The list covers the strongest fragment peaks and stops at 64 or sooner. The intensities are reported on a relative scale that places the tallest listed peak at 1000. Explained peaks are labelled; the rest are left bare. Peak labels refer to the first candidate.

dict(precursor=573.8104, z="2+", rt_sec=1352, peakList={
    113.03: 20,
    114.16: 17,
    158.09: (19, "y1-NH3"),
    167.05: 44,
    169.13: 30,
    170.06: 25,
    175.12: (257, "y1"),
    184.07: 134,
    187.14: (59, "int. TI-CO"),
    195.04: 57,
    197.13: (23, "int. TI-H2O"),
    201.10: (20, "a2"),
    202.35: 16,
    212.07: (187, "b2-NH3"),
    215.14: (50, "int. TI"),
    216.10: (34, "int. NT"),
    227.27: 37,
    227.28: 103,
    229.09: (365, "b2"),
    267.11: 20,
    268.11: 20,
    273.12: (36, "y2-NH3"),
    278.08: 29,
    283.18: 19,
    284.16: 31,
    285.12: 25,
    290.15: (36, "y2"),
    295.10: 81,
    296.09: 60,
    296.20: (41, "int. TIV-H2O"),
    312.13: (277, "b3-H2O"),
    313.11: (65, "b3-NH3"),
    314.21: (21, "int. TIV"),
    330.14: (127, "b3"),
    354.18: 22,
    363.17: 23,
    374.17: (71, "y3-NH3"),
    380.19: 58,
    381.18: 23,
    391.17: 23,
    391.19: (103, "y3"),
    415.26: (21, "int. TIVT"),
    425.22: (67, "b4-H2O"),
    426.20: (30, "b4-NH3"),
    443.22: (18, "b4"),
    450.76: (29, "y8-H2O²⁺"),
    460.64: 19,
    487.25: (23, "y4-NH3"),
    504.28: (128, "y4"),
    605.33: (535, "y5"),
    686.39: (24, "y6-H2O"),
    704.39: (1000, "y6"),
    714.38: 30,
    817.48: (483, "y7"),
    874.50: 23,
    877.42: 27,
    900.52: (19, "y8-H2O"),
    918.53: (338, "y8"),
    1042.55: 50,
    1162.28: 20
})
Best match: NNTIVTITDR
Certainty: secure
Elemental formula: C47H83N15O18
Error: +1.9 ppm
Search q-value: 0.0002
Termini: one end was not made by the enzyme

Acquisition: Proteins were subjected to digestion with trypsin. Fragmented using HCD.